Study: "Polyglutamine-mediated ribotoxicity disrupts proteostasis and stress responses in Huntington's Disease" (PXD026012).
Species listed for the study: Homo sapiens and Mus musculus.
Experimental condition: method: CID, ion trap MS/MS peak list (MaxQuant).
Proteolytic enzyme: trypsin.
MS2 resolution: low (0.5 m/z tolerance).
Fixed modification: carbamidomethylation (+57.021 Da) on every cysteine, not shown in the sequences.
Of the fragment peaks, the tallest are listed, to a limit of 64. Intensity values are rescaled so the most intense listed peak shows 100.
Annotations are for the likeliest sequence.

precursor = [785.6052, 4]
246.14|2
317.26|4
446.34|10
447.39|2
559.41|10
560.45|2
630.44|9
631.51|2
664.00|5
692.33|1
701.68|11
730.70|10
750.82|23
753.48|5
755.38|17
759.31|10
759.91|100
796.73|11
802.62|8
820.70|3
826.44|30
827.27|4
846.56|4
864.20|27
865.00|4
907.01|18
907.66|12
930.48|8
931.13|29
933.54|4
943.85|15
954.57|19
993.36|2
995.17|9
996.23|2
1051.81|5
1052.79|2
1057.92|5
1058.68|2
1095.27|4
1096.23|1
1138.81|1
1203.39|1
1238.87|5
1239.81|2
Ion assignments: none made
Top hit: unknown
Observed mass: 3138.392 Da